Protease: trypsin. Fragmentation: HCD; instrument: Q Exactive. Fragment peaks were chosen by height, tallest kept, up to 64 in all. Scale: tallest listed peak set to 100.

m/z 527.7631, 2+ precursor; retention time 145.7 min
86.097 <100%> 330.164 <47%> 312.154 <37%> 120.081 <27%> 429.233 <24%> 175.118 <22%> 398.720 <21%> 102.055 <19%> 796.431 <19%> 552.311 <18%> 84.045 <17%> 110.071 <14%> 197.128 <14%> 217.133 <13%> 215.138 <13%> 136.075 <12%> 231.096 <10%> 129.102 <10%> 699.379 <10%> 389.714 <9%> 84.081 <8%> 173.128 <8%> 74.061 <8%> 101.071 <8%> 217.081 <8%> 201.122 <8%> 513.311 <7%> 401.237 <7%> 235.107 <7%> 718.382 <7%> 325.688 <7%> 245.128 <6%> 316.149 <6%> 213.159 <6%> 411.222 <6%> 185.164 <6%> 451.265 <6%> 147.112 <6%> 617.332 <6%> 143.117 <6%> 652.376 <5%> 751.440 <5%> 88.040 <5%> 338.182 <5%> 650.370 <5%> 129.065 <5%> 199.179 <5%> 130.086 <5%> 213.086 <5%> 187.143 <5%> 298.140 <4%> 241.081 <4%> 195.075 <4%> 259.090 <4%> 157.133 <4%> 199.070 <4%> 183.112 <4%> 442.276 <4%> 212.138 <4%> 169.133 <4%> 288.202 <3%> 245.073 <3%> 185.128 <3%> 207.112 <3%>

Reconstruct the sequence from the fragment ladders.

Converting the precursor at m/z 527.7631 (2+) to neutral mass gives 1053.512 Da.

Here is the y series, read from the C-terminus and starting from water plus a proton (19.018):
y1 175.118: +156.100 = R
y2 338.182: +163.064 = Y
y3 451.265: +113.083 = L/I
y4 552.311: +101.046 = T
y5 699.379: +147.068 = F
y6 796.431: +97.052 = P
What is left from the last y ion to MH+: 258.09 = tentatively E + E

The steps fix [gap 258.09]PFTLYR, where a mass stands for residues that they leave open. L stands for leucine or isoleucine, which have the same mass.

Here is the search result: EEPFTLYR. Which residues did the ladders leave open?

- EE: calculated 258.085, observed 258.09
Peptide mass: 1053.513 Da (calculated).

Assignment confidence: 0.99
Fragment matches: T immonium = 74.061 | E-H2O immonium = 84.045 | L/I immonium = 86.097 | a1 = 102.055 | F immonium = 120.081 | Y immonium = 136.075 | y1 = 175.118 | internal-TL-CO = 187.143 | internal-TL-H2O = 197.128 | internal-TL = 215.138 | internal-PF-CO = 217.133 | a2 = 231.096 | b2-H2O = 241.081 | internal-PF = 245.128 | b2 = 259.090 | y2 = 338.182 | y6-H2O^2+ = 389.714 | y6^2+ = 398.720 | y3 = 451.265 | y4 = 552.311 | y5 = 699.379 | y6 = 796.431